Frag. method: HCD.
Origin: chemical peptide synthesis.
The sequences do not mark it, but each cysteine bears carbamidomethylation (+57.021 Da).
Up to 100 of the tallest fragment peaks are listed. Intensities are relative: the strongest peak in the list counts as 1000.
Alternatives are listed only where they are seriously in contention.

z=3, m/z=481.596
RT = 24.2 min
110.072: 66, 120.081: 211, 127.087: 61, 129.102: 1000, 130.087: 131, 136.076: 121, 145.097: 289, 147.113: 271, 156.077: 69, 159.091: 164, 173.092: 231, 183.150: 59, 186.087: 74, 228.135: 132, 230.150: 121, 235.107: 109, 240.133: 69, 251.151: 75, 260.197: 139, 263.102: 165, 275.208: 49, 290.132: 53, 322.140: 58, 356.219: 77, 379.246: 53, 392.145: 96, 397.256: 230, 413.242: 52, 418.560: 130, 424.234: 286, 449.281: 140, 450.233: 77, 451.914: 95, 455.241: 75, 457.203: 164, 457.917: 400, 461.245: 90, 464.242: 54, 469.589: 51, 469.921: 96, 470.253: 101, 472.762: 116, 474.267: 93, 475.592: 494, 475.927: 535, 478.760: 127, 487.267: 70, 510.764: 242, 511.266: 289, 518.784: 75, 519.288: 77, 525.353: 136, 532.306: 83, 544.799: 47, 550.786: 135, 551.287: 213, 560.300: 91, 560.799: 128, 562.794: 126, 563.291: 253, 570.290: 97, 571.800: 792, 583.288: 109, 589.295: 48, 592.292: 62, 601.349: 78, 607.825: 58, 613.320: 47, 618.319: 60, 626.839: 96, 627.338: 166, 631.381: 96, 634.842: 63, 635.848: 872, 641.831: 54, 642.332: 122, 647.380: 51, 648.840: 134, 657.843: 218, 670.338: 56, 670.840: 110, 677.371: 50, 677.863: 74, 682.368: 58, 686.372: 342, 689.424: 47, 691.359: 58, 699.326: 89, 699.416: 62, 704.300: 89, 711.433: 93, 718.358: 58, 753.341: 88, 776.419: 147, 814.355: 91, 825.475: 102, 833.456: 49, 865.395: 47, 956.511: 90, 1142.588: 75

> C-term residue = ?
It is lysine (K).

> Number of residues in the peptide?
A total of 11 residues.

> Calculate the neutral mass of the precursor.
First m/z − 1.00728, then × 3: 1441.766 Da.

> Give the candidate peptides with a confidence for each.
#1 ATKWMNWKHLK: 99%

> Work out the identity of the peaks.
147.113: y1
260.197: y2
397.256: y3
525.353: y4
711.433: y5
356.219: y5^2
825.475: y6
413.242: y6^2
956.511: y7
478.760: y7^2
1142.588: y8
571.800: y8^2
635.848: y9^2
424.234: y9^3
686.372: y10^2
457.917: y10^3
173.092: b2
487.267: b4
592.292: b9^2
648.840: b10^2
129.102: y1-H2O
130.087: y1-NH3
379.246: y3-H2O
470.253: y7-NH3^2
563.291: y8-NH3^2
627.338: y9-NH3^2
677.371: y10-H2O^2
677.863: y10-NH3^2
583.288: b9-H2O^2
145.097: a2
475.592: p-H2O^3
475.927: p-NH3^3
230.150: int TK
251.151: int HL
110.072: imm(H)
159.091: imm(W)